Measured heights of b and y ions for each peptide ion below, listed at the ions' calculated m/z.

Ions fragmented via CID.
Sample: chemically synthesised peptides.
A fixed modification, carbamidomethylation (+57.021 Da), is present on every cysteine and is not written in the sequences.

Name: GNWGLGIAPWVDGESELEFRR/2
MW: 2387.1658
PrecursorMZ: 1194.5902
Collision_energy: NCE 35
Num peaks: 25
478.288 50 y3
528.257 10 b5
698.362 20 b7
720.415 60 y5
769.399 60 b8
810.394 90 y13(2+)
845.913 40 y14(2+)
902.455 30 y15(2+)
930.966 30 y16(2+)
936.490 100 y7
987.508 20 y17(2+)
1016.018 40 y18(2+)
1052.531 10 b10
1107.534 20 b20(2+)
1109.058 110 y19(2+)
1122.554 999 y9
1151.600 50 b11
1166.079 20 y20(2+)
1237.581 20 y10
1266.627 130 b12
1452.691 20 b14
1619.781 30 y13
1668.765 10 b16
1690.818 10 y14
1910.892 20 b18

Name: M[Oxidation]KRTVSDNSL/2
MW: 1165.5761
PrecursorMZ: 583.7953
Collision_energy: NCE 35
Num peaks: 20
219.134 27 y2
316.681 67 b5(2+)
333.177 203 y3
360.197 13 b6(2+)
417.711 149 b7(2+)
432.239 81 b3
448.204 40 y4
474.732 243 b8(2+)
510.278 257 y9(2+)
518.248 999 b9(2+)
533.286 81 b4
535.236 149 y5
632.355 310 b5
634.304 40 y6
719.387 81 b6
735.352 27 y7
834.414 486 b7
891.453 81 y8
948.457 81 b8
1019.548 13 y9

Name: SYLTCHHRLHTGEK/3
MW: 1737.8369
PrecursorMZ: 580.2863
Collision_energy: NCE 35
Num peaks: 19
251.103 120 b2
364.187 20 b3
420.738 30 y7(2+)
434.225 30 y4
465.234 20 b4
489.267 90 y8(2+)
528.246 40 b8(2+)
557.797 90 y9(2+)
571.283 180 y5
637.812 130 y10(2+)
653.317 30 b10(2+)
684.367 20 y6
688.336 509 y11(2+)
732.352 20 b12(2+)
744.878 999 y12(2+)
762.324 20 b6
796.873 240 b13(2+)
826.410 20 y13(2+)
899.383 10 b7

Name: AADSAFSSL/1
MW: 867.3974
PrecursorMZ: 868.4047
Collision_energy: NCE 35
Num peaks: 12
258.108 10 b3
306.166 30 y3
345.140 40 b4
416.178 200 b5
453.234 150 y4
524.271 50 y5
563.246 689 b6
611.304 110 y6
650.278 729 b7
726.330 120 y7
737.310 999 b8
797.368 80 y8

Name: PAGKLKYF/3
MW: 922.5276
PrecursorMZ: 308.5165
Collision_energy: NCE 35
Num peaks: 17
166.086 404 y1
169.097 149 b2
177.610 64 b4(2+)
226.119 64 b3
234.152 42 b5(2+)
285.668 276 y4(2+)
298.200 298 b6(2+)
329.150 85 y2
349.715 42 y5(2+)
354.214 128 b4
378.226 319 y6(2+)
379.732 893 b7(2+)
413.745 999 y7(2+)
457.245 170 y3
467.298 21 b5
570.329 42 y4
595.393 21 b6

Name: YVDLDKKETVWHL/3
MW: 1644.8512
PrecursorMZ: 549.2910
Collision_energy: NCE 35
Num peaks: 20
263.139 111 b2
269.161 30 y2
378.166 50 b3
431.737 10 b7(2+)
455.240 91 y3
456.751 30 y7(2+)
491.250 40 b4
496.258 141 b8(2+)
520.798 383 y8(2+)
578.311 81 y9(2+)
606.277 101 b5
634.854 141 y10(2+)
655.356 61 y5
689.356 10 b11(2+)
692.367 999 y11(2+)
741.901 232 y12(2+)
757.886 222 b12(2+)
784.399 40 y6
862.467 20 b7
912.494 30 y7

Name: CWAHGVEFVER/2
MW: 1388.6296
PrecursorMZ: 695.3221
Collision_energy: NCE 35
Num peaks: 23
304.162 30 y2
347.117 140 b2
356.155 10 b6(2+)
403.230 60 y3
418.154 250 b3
486.749 370 y8(2+)
494.211 20 b8(2+)
522.267 230 y9(2+)
550.298 190 y4
555.213 210 b4
608.266 20 b10(2+)
612.235 110 b5
615.307 130 y10(2+)
679.341 270 y5
711.303 120 b6
778.409 150 y6
835.431 999 y7
840.346 140 b7
972.490 689 y8
987.414 40 b8
1043.527 420 y9
1086.483 50 b9
1215.525 120 b10

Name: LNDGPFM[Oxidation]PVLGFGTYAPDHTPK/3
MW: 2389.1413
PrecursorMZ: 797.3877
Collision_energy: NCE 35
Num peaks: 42
228.134 20 b2
244.166 30 y2
343.161 40 b3
345.213 40 y3
347.680 60 y6(2+)
383.198 50 y7(2+)
400.183 30 b4
464.730 50 y8(2+)
482.272 60 y4
497.235 20 b5
515.254 40 y9(2+)
543.764 50 y10(2+)
597.299 40 y5
617.299 80 y11(2+)
644.304 60 b6
645.809 120 y12(2+)
694.352 340 y6
702.351 130 y13(2+)
751.886 160 y14(2+)
765.389 190 y7
791.339 30 b7
800.412 120 y15(2+)
873.930 170 y16(2+)
888.392 60 b8
928.452 190 y8
947.464 120 y17(2+)
987.460 90 b9
995.990 310 y18(2+)
1023.475 120 b19(2+)
1024.501 350 y19(2+)
1029.500 40 y9
1073.999 999 b20(2+)
1082.014 519 y20(2+)
1086.521 130 y10
1100.544 50 b10
1122.525 40 b21(2+)
1157.566 20 b11
1290.611 70 y12
1304.634 20 b12
1361.656 10 b13
1403.695 20 y13
1599.817 30 y15

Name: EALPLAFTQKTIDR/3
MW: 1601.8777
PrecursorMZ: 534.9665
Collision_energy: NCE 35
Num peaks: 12
175.119 20 y1
201.087 10 b2
314.171 10 b3
403.230 20 y3
431.243 999 y7(2+)
504.278 20 y4
504.777 160 y8(2+)
540.296 50 y9(2+)
596.838 70 y10(2+)
632.373 10 y5
645.364 310 y11(2+)
701.906 30 y12(2+)

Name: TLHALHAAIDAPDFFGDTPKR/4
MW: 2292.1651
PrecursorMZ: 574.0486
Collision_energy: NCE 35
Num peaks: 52
215.139 49 b2
251.161 37 y4(2+)
323.171 25 y8(3+)
337.185 111 y6(2+)
352.198 49 b3
372.205 25 b11(3+)
372.711 271 b7(2+)
393.865 86 y10(3+)
400.267 74 y3
408.230 382 b8(2+)
410.719 74 y7(2+)
423.235 25 b4
442.898 25 b13(3+)
464.772 160 b9(2+)
484.253 123 y8(2+)
491.921 25 b14(3+)
493.581 49 y13(3+)
501.314 111 y4
517.260 37 y14(3+)
522.285 284 b10(2+)
536.319 37 b5
541.767 74 y9(2+)
557.804 247 b11(2+)
559.951 37 b16(3+)
586.625 25 y16(3+)
590.293 358 y10(2+)
616.341 49 y5
624.320 86 y17(3+)
625.812 345 y11(2+)
631.976 12 b18(3+)
647.999 234 y18(3+)
663.844 136 b13(2+)
673.363 148 y6
683.325 271 y12(2+)
693.685 999 y19(3+)
731.380 37 y20(3+)
737.378 111 b14(2+)
739.867 481 y13(2+)
744.415 25 b7
775.386 284 y14(2+)
810.904 49 y15(2+)
815.452 62 b8
820.431 37 y7
879.434 25 y16(2+)
896.936 12 b17(2+)
928.536 25 b9
947.460 12 b18(2+)
967.500 25 y8
1043.563 12 b10
1082.526 12 y9
1114.600 12 b11
1179.579 37 y10

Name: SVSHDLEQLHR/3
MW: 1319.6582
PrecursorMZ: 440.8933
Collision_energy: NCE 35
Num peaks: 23
175.119 40 y1
187.108 80 b2
213.135 10 y3(2+)
277.164 30 y4(2+)
312.178 90 y2
341.685 30 y5(2+)
384.680 70 b7(2+)
398.227 70 y6(2+)
425.262 110 y3
455.741 20 y7(2+)
505.251 20 b9(2+)
524.270 80 y8(2+)
526.226 50 b5
553.320 120 y4
567.786 999 y9(2+)
573.781 30 b10(2+)
617.320 20 y10(2+)
639.310 20 b6
682.363 20 y5
768.352 40 b7
795.447 10 y6
896.411 20 b8
910.474 20 y7

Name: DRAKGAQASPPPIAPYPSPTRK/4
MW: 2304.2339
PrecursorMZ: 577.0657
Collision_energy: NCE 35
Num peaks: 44
328.174 30 b10(3+)
343.172 120 b3
360.525 110 b11(3+)
392.876 70 b12(3+)
424.735 20 y7(2+)
430.570 30 b13(3+)
441.919 10 y12(3+)
443.230 60 b9(2+)
454.249 290 b14(3+)
471.267 10 b4
473.261 440 y8(2+)
474.270 80 y13(3+)
486.600 60 b15(3+)
491.757 110 b10(2+)
501.314 70 y4
503.280 20 y14(3+)
508.780 110 y9(2+)
526.959 30 y15(3+)
528.289 30 b5
540.283 60 b11(2+)
565.322 80 y10(2+)
588.346 60 y5
599.326 10 b6
602.316 30 b18(3+)
613.848 20 y11(2+)
634.667 20 b19(3+)
645.352 280 b13(2+)
662.375 50 y12(2+)
668.350 20 b20(3+)
678.709 20 y20(3+)
680.870 999 b14(2+)
685.399 480 y6
710.901 150 y13(2+)
720.383 30 b21(3+)
727.385 30 b7
729.397 10 b15(2+)
754.417 40 y14(2+)
789.936 30 y15(2+)
798.422 20 b8
810.928 160 b16(2+)
848.462 40 y7
885.454 20 b9
945.515 140 y8
1016.552 10 y9